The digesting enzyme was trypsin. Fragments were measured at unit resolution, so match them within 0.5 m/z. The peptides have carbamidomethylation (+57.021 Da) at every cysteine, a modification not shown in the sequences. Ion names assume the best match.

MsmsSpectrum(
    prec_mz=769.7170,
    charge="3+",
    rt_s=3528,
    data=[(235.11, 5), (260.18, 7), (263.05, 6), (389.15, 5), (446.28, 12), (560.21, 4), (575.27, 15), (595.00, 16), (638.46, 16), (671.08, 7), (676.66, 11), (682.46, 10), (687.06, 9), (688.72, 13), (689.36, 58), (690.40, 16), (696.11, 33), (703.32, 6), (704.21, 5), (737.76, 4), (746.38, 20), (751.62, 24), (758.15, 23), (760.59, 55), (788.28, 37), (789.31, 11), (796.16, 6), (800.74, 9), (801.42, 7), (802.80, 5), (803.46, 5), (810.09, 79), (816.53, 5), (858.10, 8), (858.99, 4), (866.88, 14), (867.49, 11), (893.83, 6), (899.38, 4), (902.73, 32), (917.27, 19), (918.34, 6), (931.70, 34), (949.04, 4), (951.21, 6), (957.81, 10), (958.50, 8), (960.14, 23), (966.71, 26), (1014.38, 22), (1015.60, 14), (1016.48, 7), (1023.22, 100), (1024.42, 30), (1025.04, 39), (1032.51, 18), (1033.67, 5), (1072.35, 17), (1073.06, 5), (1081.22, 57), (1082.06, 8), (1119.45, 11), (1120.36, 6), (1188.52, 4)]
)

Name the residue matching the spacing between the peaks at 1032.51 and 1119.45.
Taking the difference yields 86.94, in agreement with serine (S), residue mass 87.03.

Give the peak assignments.
- a(2), 235.11
- y(2), 260.18
- b(2), 263.05
- y(3), 389.15
- y(4), 446.28
- y(10)^2, 560.21
- y(5) or b(5), 575.27
- b(10)^2, 595.00
- b(11)^2, 638.46
- y(18)^3, 682.46
- b(12)-H2O^2, 687.06
- y(12)^2, 688.72
- y(6), 689.36
- y(6)+i, 690.40
- b(12)^2, 696.11
- b(6), 703.32
- y(13)^2, 746.38
- b(13)-H2O^2, 751.62
- b(13)^2, 760.59
- y(7), 788.28
- y(7)+i, 789.31
- y(14)^2, 802.80
- b(14)^2, 810.09
- b(7), 816.53
- b(15)-H2O^2 or y(15)-H2O^2, 858.10
- y(15)^2 or b(15)^2, 866.88
- y(8)-H2O, 899.38
- y(16)^2, 902.73
- y(8), 917.27
- y(8)+i, 918.34
- b(16)^2, 931.70
- b(17)^2, 960.14
- y(17)^2, 966.71
- y(18)^2, 1023.22
- y(9), 1032.51
- y(9)+i, 1033.67
- b(19)^2, 1081.22
- y(10), 1119.45
- y(10)+i, 1120.36
- b(10), 1188.52

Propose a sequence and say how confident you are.
YVLQAQIDKESDEVNEGELK - 99%

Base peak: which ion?
The ion observed at m/z 1023.22 is y(18)^2. It represents the last 18 residues (LQAQIDKESDEVNEGELK), charge 2+.

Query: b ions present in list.
b2, b6, b7, b10, b11, b12, b13, b14, b16, b17 and b19.

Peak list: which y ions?
y2, y3, y4, y6, y7, y8, y9, y10, y12, y13, y14, y16, y17 and y18.

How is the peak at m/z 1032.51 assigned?
m/z 1032.51 is identified as y(9), representing the last 9 residues (DEVNEGELK), charge 1+.